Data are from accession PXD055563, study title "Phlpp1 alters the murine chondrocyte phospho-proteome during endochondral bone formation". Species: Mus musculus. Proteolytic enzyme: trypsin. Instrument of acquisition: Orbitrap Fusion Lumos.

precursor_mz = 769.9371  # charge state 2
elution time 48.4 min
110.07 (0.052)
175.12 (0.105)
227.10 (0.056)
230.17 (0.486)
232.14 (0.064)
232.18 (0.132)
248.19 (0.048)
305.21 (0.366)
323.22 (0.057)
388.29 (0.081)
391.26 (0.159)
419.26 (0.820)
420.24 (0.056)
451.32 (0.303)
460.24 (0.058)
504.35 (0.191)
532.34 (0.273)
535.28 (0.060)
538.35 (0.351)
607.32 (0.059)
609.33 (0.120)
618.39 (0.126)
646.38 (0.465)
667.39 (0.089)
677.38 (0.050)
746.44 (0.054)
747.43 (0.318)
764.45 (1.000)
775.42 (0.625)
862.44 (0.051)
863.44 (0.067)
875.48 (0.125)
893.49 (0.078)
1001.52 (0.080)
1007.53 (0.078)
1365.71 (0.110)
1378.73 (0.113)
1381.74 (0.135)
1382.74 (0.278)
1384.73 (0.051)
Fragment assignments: y4 = 764.45; b1 = 419.26; b4 = 775.42; b3 = 646.38; tag ion = 305.21; y2 = 538.35; a4 = 747.43; y1 = 451.32; b2 = 532.34; a2 = 504.35; a1 = 391.26; a3 = 618.39; y5-H2O = 875.48; y3 = 667.39; b6 = 1001.52; y6 = 1007.53; y5 = 893.49; int EP = 227.10; y4-H2O = 746.44
Top hit: [TMTpro]-NLNEPESK[TMTpro]
Certainty: 99%
Formula: C54[13C]14H113N13[15N]4O22
Theoretical neutral mass: 1537.8597 Da
Cleavages seen: 7 of 7
From protein: Serine/threonine-protein kinase MARK2 (Mark2, Q05512)
Location: 643-650
Taxon: Mus musculus
Precursor neutral mass: 1537.860 Da
Order not fixed by the main ion series: none